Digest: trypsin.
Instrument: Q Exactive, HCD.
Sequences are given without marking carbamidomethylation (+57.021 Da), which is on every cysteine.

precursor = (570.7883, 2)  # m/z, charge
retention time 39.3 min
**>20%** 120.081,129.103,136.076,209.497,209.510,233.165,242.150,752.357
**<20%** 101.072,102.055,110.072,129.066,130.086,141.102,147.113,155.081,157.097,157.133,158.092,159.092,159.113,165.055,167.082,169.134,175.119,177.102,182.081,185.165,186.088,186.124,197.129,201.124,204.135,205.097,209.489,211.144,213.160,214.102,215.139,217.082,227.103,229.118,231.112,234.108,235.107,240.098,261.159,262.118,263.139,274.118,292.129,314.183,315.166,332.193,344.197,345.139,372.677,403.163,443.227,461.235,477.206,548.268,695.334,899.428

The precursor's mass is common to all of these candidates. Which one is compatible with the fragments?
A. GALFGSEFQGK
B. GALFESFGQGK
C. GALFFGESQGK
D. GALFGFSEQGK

Answer: D

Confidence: 99%
Fragment annotation:
a2	101.072
immonium E	102.055
immonium F	120.081
b2	129.066
y1-H2O	129.103
y1-NH3	130.086
y1	147.113
QG-CO internal	158.092
FG-CO internal	177.102
QG internal	186.088
y2-H2O	186.124
y2	204.135
FG internal	205.097
SE internal	217.082
LF-CO internal	233.165
FS internal	235.107
b3	242.150
LF internal	261.159
GFS-H2O internal	274.118
GFS internal	292.129
y3-H2O	314.183
y3-NH3	315.166
y3	332.193
SEQ internal	345.139
y4-H2O	443.227
y4	461.235
y5	548.268
y6	695.334
y7	752.357
y8	899.428